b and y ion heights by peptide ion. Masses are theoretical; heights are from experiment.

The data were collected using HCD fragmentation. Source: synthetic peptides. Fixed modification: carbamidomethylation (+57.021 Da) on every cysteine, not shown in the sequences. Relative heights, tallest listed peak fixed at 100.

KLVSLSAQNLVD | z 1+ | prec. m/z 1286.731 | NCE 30
541.371   45 = b(5)
628.403   23 = b(6)
699.440   35 = b(7)
827.499   36 = b(8)
941.541   45 = b(9)
1054.625   82 = b(10)
1153.694   100 = b(11)

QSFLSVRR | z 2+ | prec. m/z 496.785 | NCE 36
175.119   100 = y(1)
216.098   25 = b(2)
259.164   4 = y(4)^2
315.706   9 = y(5)^2
331.220   4 = y(2)
363.166   15 = b(3)
389.240   20 = y(6)^2
409.730   7 = b(7)^2
432.756   23 = y(7)^2
517.320   28 = y(4)
630.405   20 = y(5)
777.473   17 = y(6)
818.452   17 = b(7)
864.505   11 = y(7)

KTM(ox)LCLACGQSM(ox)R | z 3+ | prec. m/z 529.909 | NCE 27
175.119   11 = y(1)
297.637   4 = y(5)^2
322.154   3 = y(2)
325.654   21 = b(5)^2
377.652   38 = y(6)^2
382.196   15 = b(6)^2
409.186   31 = y(3)
413.171   10 = y(7)^2
417.714   10 = b(7)^2
490.269   16 = b(4)
497.730   5 = b(8)^2
537.245   15 = y(4)
594.266   85 = y(5)
650.300   54 = b(5)
754.297   100 = y(6)
763.384   66 = b(6)
825.334   26 = y(7)
834.421   51 = b(7)
994.452   5 = b(8)

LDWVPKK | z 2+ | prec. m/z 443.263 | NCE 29
147.113   20 = y(1)
229.118   43 = b(2)
275.208   4 = y(2)
329.208   16 = y(5)^2
372.261   100 = y(3)
386.721   9 = y(6)^2
415.198   22 = b(3)
471.329   26 = y(4)
514.266   7 = b(4)
657.408   64 = y(5)
772.435   51 = y(6)

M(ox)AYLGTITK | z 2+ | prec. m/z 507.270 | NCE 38
147.113   45 = y(1)
219.080   60 = b(2)
248.160   100 = y(2)
361.245   25 = y(3)
382.143   40 = b(3)
462.292   14 = y(4)
519.314   76 = y(5)
632.398   55 = y(6)
795.461   32 = y(7)
866.498   12 = y(8)

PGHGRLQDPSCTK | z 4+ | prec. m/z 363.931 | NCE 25
146.574   2 = b(3)^2
147.113   7 = y(1)
155.081   3 = b(2)
204.599   1 = y(3)^2
248.160   10 = y(2)
249.473   10 = b(7)^3
253.135   3 = b(5)^2
287.816   37 = b(8)^3
292.140   3 = b(3)
296.642   18 = y(5)^2
309.677   3 = b(6)^2
349.177   3 = b(10)^3
373.706   23 = b(7)^2
408.191   32 = y(3)
431.220   100 = b(8)^2
452.554   2 = y(12)^3
479.746   9 = b(9)^2
495.223   32 = y(4)
523.262   3 = b(10)^2
592.276   21 = y(5)

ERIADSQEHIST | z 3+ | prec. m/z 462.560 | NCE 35
120.066   59 = y(1)
200.121   1 = b(3)^2
207.098   15 = y(2)
235.640   1 = b(4)^2
286.151   38 = b(2)
293.153   1 = b(5)^2
336.669   2 = b(6)^2
399.235   25 = b(3)
400.698   1 = b(7)^2
457.241   8 = y(4)
470.272   29 = b(4)
533.749   30 = b(9)^2
585.299   100 = b(5)
590.291   1 = b(10)^2
633.807   3 = b(11)^2
672.331   16 = b(6)
714.342   1 = y(6)
800.390   13 = b(7)
801.374   6 = y(7)
929.432   39 = b(8)
1066.491   5 = b(9)

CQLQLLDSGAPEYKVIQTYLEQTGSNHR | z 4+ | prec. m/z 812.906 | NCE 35
175.119   72 = y(1)
289.096   100 = b(2)
312.178   8 = y(2)
402.181   40 = b(3)
530.239   34 = b(4)
570.274   52 = y(5)
643.323   31 = b(5)
646.334   11 = y(16)^3
653.313   7 = y(11)^2
671.322   63 = y(6)
745.378   9 = y(19)^3
756.407   9 = b(6)
773.884   9 = y(13)^2
799.381   51 = y(7)
823.418   6 = y(14)^2
908.469   6 = b(16)^2
928.423   57 = y(8)
968.997   6 = y(16)^2
972.498   6 = b(17)^2
987.509   13 = y(26)^3
1015.488   9 = b(9)
1025.501   8 = b(27)^3
1041.507   40 = y(9)
1082.045   17 = y(18)^2
1204.571   16 = y(10)
1247.104   7 = y(22)^2
1289.646   8 = b(22)^2
1305.618   18 = y(11)
1433.677   15 = y(12)
1546.761   13 = y(13)
1645.829   8 = y(14)